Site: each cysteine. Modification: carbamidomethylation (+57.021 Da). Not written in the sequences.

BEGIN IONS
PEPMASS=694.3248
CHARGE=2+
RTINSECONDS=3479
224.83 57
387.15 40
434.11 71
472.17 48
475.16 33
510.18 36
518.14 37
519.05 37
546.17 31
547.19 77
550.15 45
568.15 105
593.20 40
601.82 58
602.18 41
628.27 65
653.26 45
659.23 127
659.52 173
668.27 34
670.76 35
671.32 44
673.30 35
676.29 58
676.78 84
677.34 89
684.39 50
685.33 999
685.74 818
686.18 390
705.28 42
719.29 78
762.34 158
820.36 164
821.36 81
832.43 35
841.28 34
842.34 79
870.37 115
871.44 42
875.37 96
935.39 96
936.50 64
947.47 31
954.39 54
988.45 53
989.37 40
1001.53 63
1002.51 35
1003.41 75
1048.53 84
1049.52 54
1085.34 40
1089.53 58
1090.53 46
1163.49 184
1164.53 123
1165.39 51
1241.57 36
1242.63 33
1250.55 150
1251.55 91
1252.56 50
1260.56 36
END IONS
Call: HSDLDCILMAGR
Probability: 99%
Intensity explained: 39%
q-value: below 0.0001
Precursor neutral mass: 1386.635 Da
Ions assigned:
mz,ion
685.33,parent-H2O(2+)
1163.49,y10
820.36,y7
1250.55,y11
1164.53,y10 isotope
568.15,b5
935.39,y8
1251.55,y11 isotope
1048.53,y9
821.36,y7 isotope
547.19,y5
434.11,y4
954.39,b8
1049.52,y9 isotope
550.15,b5-H2O
1085.34,b9
841.28,b7

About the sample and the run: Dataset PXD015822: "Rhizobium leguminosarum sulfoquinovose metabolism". The material is from Rhizobium cf. leguminosarum. Digest: trypsin. Which instrument and fragmentation? LTQ Orbitrap Elite and CID. Low-resolution MS/MS; allow 0.5 m/z on fragment masses.